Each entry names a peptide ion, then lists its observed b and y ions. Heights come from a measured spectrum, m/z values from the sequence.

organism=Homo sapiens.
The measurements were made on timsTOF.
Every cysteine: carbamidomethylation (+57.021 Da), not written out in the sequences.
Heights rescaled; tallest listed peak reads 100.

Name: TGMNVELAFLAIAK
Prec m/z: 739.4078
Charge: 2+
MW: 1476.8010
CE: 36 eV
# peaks
404.16|31 b4
503.23|33 b5
515.36|56 y5
662.42|47 y6
733.46|100 y7
846.54|54 y8
975.59|30 y9
1074.66|59 y10
1188.70|36 y11
END

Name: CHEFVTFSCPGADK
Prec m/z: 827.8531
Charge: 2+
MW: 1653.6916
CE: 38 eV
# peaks
298.10|49 b2
427.14|49 b3
487.25|100 y5
574.21|65 b4
647.28|45 y6
673.28|37 b5
734.31|39 y7
774.32|60 b6
881.38|85 y8
921.39|35 b7
982.43|71 y9
1081.50|60 y10
1168.46|65 b9
1228.57|32 y11
1357.61|64 y12
1393.57|24 b12
END

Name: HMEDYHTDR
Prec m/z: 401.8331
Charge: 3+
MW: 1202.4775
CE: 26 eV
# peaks
391.19|100 y3
398.15|44 b3
513.18|52 b4
515.19|50 b8^2+
528.25|25 y4
533.72|67 y8^2+
676.24|34 b5
691.32|38 y5
806.34|28 y6
813.30|43 b6
935.39|26 y7
END

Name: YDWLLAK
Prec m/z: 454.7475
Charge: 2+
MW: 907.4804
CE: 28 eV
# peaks
218.15|37 y2
279.10|14 b2
331.23|23 y3
444.32|24 y4
465.18|32 b3
630.40|100 y5
691.34|16 b5
745.42|40 y6
762.38|15 b6
END

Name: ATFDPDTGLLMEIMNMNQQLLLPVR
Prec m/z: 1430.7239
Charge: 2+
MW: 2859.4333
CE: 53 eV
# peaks
371.24|75 y3
484.32|81 y4
710.49|77 y6
748.31|100 b7
838.55|43 y7
918.42|50 b9
966.61|54 y8
1080.65|22 y9
1325.74|27 y11
1456.78|59 y12
1535.71|24 b14
END

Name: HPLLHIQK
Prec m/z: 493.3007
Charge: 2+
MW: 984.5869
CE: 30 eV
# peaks
235.12|23 b2
275.17|7 y2
348.20|21 b3
388.26|5 y3
461.29|51 b4
525.31|29 y4
598.35|68 b5
638.40|14 y5
711.43|65 b6
751.48|38 y6
839.49|6 b7
848.54|100 y7
END

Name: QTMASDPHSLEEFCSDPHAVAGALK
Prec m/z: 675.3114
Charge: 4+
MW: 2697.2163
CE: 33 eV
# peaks
432.26|66 y9^2+
434.68|84 b8^2+
459.29|84 y5
533.29|54 y11^2+
558.36|31 y6
629.40|80 y7
634.25|20 b6
686.84|69 y13^2+
751.36|100 y14^2+
766.46|69 y8
863.51|22 y9
915.94|47 y17^2+
1120.47|35 b20^2+
1225.60|16 y12
END

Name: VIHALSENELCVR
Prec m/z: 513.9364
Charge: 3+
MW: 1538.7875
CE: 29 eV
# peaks
217.61|42 y3^2+
350.22|29 b3
421.26|32 b4
432.73|25 b8^2+
434.22|83 y3
534.34|100 b5
547.30|18 y4
621.37|32 b6
676.34|42 y5
683.35|9 b12^2+
750.41|22 b7
790.39|15 y6
864.46|59 b8
993.50|11 b9
1440.73|20 y12
END

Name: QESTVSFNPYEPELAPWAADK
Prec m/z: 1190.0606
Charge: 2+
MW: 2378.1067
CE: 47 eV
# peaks
333.18|67 y3
404.21|58 y4
446.19|40 b4
545.26|44 b5
632.29|51 b6
687.35|100 y6
758.38|41 y7
779.36|25 b7
871.47|27 y8
893.40|24 b8
1000.51|28 y9
1097.56|24 y10
1153.52|21 b10
1226.61|30 y11
1282.56|39 b11
1389.67|33 y12
1486.72|35 y13
1600.76|32 y14
1692.78|21 b15
END

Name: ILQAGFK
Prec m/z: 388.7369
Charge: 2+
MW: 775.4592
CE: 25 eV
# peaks
294.18|14 y2
351.20|13 y3
422.24|42 y4
426.27|10 b4
550.30|42 y5
663.38|100 y6
END

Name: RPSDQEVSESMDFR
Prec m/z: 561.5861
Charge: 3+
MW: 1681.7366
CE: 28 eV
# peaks
322.19|95 y2
328.15|74 y5^2+
357.16|100 b6^2+
436.18|55 y7^2+
437.21|23 y3
450.21|92 b8^2+
456.22|30 b4
514.74|58 b9^2+
558.25|49 b10^2+
568.25|47 y4
584.28|71 b5
655.29|81 y5
713.32|70 b6
715.30|35 y12^2+
784.33|81 y6
812.39|38 b7
871.36|55 y7
899.42|31 b8
970.43|37 y8
1028.46|51 b9
1099.47|27 y9
1115.50|28 b10
END

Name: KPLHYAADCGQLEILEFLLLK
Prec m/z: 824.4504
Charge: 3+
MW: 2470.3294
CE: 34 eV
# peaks
373.28|51 y3
621.29|15 b11^2+
633.43|19 y5
677.83|62 b12^2+
742.35|70 b13^2+
762.48|12 y6
788.44|29 y13^2+
855.44|59 b15^2+
875.56|23 y7
988.64|100 y8
1050.04|40 b18^2+
1117.69|41 y9
1230.77|16 y10
END

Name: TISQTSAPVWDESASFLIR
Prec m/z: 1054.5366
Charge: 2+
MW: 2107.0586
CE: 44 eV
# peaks
288.20|25 y2
401.29|26 y3
430.23|26 b4
531.28|22 b5
548.36|23 y4
618.31|29 b6
635.39|18 y5
689.35|100 b7
706.42|18 y6
786.40|20 b8
793.46|16 y7
885.47|41 b9
922.50|54 y8
1037.53|22 y9
1071.55|25 b10
1186.57|15 b11
1223.61|28 y10
1315.62|12 b12
1322.67|11 y11
1402.65|11 b13
1419.73|48 y12
1473.69|32 b14
1490.76|22 y13
1560.72|15 b15
1577.80|10 y14
1678.84|18 y15
END